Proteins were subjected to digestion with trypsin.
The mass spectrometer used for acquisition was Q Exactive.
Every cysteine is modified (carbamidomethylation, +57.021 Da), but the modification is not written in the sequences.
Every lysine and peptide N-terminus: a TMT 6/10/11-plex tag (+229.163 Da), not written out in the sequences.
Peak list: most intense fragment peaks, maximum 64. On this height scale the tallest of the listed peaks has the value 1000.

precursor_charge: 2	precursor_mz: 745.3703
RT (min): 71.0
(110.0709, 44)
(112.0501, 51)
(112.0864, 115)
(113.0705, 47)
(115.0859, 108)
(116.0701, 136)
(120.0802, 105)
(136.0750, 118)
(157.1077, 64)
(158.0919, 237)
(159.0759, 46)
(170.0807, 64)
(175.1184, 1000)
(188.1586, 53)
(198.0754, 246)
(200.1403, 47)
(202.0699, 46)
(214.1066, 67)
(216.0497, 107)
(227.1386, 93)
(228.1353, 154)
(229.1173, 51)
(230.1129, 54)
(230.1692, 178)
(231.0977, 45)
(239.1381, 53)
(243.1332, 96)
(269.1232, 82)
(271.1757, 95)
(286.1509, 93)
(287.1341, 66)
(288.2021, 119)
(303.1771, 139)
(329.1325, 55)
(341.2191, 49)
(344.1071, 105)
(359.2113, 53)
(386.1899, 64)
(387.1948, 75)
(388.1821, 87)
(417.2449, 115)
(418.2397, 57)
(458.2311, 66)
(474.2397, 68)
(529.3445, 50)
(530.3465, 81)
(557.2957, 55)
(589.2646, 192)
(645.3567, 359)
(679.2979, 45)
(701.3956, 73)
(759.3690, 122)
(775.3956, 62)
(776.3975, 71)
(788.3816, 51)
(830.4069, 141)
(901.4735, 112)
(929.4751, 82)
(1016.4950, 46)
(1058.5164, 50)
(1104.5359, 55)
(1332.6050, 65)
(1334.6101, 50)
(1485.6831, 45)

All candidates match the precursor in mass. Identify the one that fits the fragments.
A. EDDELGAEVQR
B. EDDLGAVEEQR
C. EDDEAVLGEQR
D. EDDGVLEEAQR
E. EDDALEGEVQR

B, i.e. EDDLGAVEEQR.

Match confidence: near certain
Fragment assignments: y1 = 175.1184, y2 = 303.1771, y7 = 788.3816, y8 = 901.4735, y9 = 1016.4950, b1 = 359.2113, b2 = 474.2397, b3 = 589.2646, b5 = 759.3690, b6 = 830.4069, b7 = 929.4751, b8 = 1058.5164, y1-H2O = 157.1077, y1-NH3 = 158.0919, y2-NH3 = 286.1509, int GAV = 228.1353, int LGAV = 341.2191, R-NH3 immonium = 112.0864, tag ion = 230.1692